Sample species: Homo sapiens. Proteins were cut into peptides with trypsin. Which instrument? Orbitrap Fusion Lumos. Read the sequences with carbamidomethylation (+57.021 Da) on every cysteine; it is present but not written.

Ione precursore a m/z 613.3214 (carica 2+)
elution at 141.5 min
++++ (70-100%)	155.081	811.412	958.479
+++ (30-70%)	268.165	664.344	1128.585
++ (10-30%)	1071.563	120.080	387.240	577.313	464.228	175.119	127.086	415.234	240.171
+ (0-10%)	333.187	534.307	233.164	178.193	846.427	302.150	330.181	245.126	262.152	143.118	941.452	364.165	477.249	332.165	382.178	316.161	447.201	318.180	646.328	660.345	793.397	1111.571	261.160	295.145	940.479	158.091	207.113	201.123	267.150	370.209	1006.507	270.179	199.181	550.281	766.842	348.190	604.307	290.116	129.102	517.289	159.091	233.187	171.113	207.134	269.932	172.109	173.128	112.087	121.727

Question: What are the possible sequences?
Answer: PGLFFSLMASR
Posterior probability: 0.99

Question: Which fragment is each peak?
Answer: 112.087 = Imm-R-NH3, 120.080 = Imm-F, 127.086 = a2, 143.118 = int GL-CO, 155.081 = b2, 158.091 = y1-NH3, 171.113 = int GL, 173.128 = int SL-CO, 175.119 = y1, 201.123 = int SL, 233.164 = int LF-CO, 240.171 = a3, 245.126 = y2-NH3, 261.160 = int LF, 262.152 = y2, 267.150 = int FF-CO, 268.165 = b3, 290.116 = int MAS, 295.145 = int FF, 316.161 = y3-NH3, 318.180 = int GLF, 330.181 = int FSL-H2O, 332.165 = int SLM, 333.187 = y3, 348.190 = int FSL, 364.165 = int FFS-H2O, 382.178 = int FFS, 387.240 = a4, 415.234 = b4, 447.201 = y4-NH3, 464.228 = y4, 577.313 = y5, 646.328 = y6-H2O, 664.344 = y6, 793.397 = y7-H2O, 811.412 = y7, 941.452 = y8-NH3, 958.479 = y8, 1071.563 = y9, 1128.585 = y10

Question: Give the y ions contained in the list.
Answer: y1, y2, y3, y4, y5, y6, y7, y8, y9 and y10.

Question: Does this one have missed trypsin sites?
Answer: None present.